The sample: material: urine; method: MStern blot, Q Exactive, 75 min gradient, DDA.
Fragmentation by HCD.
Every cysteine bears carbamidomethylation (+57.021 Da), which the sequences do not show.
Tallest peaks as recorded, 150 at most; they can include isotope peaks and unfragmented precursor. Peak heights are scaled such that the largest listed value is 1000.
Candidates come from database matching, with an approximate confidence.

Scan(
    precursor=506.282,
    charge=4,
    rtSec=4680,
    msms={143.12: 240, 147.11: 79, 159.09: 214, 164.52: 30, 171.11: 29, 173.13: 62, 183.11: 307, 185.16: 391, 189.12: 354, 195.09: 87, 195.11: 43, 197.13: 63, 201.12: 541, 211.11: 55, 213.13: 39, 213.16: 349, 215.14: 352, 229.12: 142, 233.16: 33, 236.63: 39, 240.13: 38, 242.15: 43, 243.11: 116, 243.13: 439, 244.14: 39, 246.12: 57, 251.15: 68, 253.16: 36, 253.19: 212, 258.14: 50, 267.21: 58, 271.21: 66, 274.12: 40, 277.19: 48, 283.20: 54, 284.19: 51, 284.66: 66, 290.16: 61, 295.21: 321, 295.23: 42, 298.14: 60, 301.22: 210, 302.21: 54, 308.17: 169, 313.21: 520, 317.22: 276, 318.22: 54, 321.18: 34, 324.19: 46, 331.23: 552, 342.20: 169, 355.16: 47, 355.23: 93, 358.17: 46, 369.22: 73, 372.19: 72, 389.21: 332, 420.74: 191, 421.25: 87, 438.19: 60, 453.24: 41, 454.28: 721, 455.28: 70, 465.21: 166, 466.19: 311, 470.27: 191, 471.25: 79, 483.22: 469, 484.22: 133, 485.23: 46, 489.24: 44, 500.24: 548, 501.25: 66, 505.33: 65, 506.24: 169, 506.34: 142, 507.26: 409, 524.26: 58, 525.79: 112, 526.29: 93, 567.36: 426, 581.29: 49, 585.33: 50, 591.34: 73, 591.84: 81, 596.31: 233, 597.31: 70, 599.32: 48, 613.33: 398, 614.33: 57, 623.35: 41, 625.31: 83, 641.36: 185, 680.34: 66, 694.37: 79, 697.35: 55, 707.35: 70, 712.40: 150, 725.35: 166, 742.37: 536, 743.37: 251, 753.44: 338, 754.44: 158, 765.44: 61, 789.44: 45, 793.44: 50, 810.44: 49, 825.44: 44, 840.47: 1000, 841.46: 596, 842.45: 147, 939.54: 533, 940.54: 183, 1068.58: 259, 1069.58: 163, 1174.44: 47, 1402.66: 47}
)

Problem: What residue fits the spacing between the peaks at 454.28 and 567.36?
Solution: The gap amounts to 113.08; the matching residue is leucine or isoleucine (L/I) at residue mass 113.08.

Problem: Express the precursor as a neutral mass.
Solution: 2021.099 Da, found by subtracting 1.00728 from the m/z and multiplying the difference by 4.

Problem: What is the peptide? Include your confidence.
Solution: KENQLEVLEVSWLHGLK [99%]

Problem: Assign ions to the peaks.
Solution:
  840.47 y7
  454.28 y4
  500.24 b4
  201.12 internal EV-CO
  742.37 b6
  939.54 y8
  483.22 b4-NH3
  243.13 internal LE
  567.36 y5
  613.33 b5
  185.16 internal VL-CO
  215.14 internal LE-CO
  213.16 internal VL
  753.44 y6
  317.22 y3
  1068.58 y9
  743.37 b6 isotope
  143.12 internal GL-CO
  596.31 b5-NH3
  159.09 immonium W
  420.74 y7++
  470.27 y8++
  940.54 y8 isotope
  308.17 internal LHG
  342.20 internal LEV
  725.35 b6-NH3
  1069.58 y9 isotope
  754.44 y6 isotope
  229.12 internal EV
  484.22 b4-NH3 isotope
  243.11 internal NQ
  525.79 y9-H2O++
  526.29 y9-H2O++ isotope
  195.09 internal HG
  591.84 y10++ isotope
  147.11 y1
  591.34 y10++
  372.19 b3
  597.31 b5-NH3 isotope
  455.28 y4 isotope
  251.15 internal LH
  501.25 b4 isotope
  524.26 internal SWLH
  614.33 b5 isotope
  246.12 internal SW-CO
  211.11 internal EV-H2O
  318.22 y3 isotope
  258.14 b2
  355.16 b3-NH3
  324.19 internal LEV-H2O
  242.15 internal QL
  274.12 internal SW
  244.14 internal LE isotope
  240.13 b2-H2O
  171.11 internal GL

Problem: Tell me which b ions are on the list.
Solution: b2, b3, b4, b5 and b6.

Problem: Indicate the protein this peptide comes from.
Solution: Leucine-rich alpha-2-glycoprotein (LRG1, P02750), residues 148 to 164.

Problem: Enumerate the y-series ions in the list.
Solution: y1, y3, y4, y5, y6, y7, y8, y9 and y10.

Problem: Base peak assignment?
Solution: The identity of the m/z 840.47 peak is y7: the last 7 residues (SWLHGLK), charge 1+.